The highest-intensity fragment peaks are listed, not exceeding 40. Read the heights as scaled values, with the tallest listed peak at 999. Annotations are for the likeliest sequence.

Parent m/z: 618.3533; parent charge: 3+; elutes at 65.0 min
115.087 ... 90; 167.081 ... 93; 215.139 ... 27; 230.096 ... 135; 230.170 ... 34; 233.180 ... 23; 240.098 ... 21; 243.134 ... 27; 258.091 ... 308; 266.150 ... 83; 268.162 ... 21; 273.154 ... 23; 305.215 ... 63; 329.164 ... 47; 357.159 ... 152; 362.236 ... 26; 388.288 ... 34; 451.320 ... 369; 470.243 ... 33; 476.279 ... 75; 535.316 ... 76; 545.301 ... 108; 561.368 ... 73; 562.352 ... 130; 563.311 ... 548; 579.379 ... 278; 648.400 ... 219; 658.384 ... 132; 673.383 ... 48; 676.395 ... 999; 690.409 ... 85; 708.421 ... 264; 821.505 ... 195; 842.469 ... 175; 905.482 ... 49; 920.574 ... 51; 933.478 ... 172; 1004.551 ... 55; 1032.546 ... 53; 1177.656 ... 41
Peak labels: 451.320 is y1+, 579.379 is y2+, 708.421 is y3+, 821.505 is y4+, 920.574 is y5+, 1177.656 is y7+, 362.236 is b1+, 476.279 is b2+, 563.311 is b3+, 676.395 is b4+, 933.478 is b6+, 1032.546 is b7+, 561.368 is y2-H2O+, 562.352 is y2-NH3+, 690.409 is y3-H2O+, 545.301 is b3-H2O+, 658.384 is b4-H2O+, 535.316 is a3+, 648.400 is a4+, 905.482 is a6+, 1004.551 is a7+, 215.139 is LE-CO internal, 230.096 is PC[Carbamidomethyl]-CO internal, 243.134 is LE internal, 258.091 is PC[Carbamidomethyl] internal, 357.159 is PC[Carbamidomethyl]V internal, 470.243 is LPC[Carbamidomethyl]V internal, 305.215 is intact tag
Best hit: [TMTpro]-GNSLPC[Carbamidomethyl]VLEQK[TMTpro] (high)
Formula: C68[13C]14H139N17[15N]4O24S
Calculated monoisotopic mass: 1852.0374 Da
Share of listed intensity explained: 87%
Bonds covered: 9 of 10
Protein: Dematin actin binding protein (Dmtn, A0A8I6AT61)
Location: 331-341
Organism: Rattus norvegicus

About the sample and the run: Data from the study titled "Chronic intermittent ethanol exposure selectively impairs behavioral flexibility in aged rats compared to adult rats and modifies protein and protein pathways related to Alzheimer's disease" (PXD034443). The sample is from Rattus norvegicus. The sample: material: hippocampus; time: aged (70 weeks old at start); tmt mix: ethanol gavage and water gavage rats; fraction: 6. Protease: trypsin. What were the spectra measured on? Q Exactive HF.